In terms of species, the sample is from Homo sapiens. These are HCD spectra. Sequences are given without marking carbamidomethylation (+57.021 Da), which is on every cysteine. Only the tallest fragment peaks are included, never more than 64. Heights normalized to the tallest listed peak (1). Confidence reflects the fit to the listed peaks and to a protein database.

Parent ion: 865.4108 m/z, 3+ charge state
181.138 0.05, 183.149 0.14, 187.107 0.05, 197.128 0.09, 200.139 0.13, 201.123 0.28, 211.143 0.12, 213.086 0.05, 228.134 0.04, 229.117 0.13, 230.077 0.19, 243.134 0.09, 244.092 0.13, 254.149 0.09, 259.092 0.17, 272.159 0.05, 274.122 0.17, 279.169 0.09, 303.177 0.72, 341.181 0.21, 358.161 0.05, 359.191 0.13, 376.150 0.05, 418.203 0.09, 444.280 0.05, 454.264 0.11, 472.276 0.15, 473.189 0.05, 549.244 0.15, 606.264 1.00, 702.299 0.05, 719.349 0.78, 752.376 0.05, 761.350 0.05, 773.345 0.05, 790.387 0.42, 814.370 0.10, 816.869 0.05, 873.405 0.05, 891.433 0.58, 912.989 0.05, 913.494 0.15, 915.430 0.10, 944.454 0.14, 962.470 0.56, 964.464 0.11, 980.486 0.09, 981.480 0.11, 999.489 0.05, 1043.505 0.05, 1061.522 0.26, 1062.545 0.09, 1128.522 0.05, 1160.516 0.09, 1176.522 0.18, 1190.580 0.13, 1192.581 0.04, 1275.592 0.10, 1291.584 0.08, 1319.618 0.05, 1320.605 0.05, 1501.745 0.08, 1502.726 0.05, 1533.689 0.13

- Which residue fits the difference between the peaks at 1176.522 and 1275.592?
  Gap of 99.070 observed, consistent with residue mass 99.068 for valine (V).

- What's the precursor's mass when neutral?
  The value is 2593.211 Da, the product of (m/z − 1.00728) and 3.

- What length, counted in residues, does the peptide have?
  It contains 25 residues.

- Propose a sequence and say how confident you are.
  SISALCEATGADVEEVATAIGMDQR
How sure: firm

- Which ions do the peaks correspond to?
    201.123 b2
  229.117 internal VE
  244.092 internal DQ
  254.149 internal ISA-18
  259.092 internal EE
  272.159 internal ISA
  274.122 internal LC
  303.177 y2
  341.181 b4-18
  358.161 internal VEE
  359.191 b4
  418.203 y3
  444.280 a5
  454.264 b5-18
  472.276 b5
  473.189 internal DVEE
  549.244 y4
  606.264 y5
  719.349 y6
  761.350 b7
  790.387 y7
  814.370 b8-18
  873.405 y17-17^2
  891.433 y8
  915.430 b9-18
  944.454 y9-18
  962.470 y9
  1176.522 b12
  1190.580 y11
  1275.592 b13
  1319.618 y12

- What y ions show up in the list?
  y2, y3, y4, y5, y6, y7, y8, y9, y11 and y12.

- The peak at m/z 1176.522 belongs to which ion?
  The peak at m/z 1176.522 is b12: the first 12 residues (SISALCEATGAD), charge 1+.